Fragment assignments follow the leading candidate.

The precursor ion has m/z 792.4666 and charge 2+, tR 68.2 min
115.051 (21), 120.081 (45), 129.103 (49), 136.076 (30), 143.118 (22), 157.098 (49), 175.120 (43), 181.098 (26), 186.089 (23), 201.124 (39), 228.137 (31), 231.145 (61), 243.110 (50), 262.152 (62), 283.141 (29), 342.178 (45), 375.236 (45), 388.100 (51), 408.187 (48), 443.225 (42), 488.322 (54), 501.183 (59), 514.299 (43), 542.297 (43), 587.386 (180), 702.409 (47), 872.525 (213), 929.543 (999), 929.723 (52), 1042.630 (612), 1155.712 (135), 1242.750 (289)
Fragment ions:
y_9	929.543
y_10	1042.630
y_12	1242.750
y_8	872.525
y_5	587.386
y_11	1155.712
y_2	262.152
y_4	488.322
GGQ internal	243.110
a_2	129.103
b_2	157.098
y_6	702.409
y_3	375.236
b_4	342.178
a_6	514.299
y_1	175.120
b_6	542.297
SL internal	201.124
IGG internal	228.137
GQ internal	186.089
GG internal	115.051
Candidate sequences:
1. VGGQSLIGGLDVLISR (0.99)
Modified residues: none | Monoisotopic mass: 1582.9043 Da | Matched intensity: 87% | Cleavages seen: 12 of 15 | From protein: Probable pyridoxal 5'-phosphate synthase subunit pdx2 (pdx2, Q54J48) | Location: 121-136 | Protein's organism: Dictyostelium discoideum | Neutral mass: 1582.919 Da

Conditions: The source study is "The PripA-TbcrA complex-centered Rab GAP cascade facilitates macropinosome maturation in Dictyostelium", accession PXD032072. organism=Dictyostelium discoideum. Digested with trypsin. Acquisition details: instrument Q Exactive, fragmentation HCD.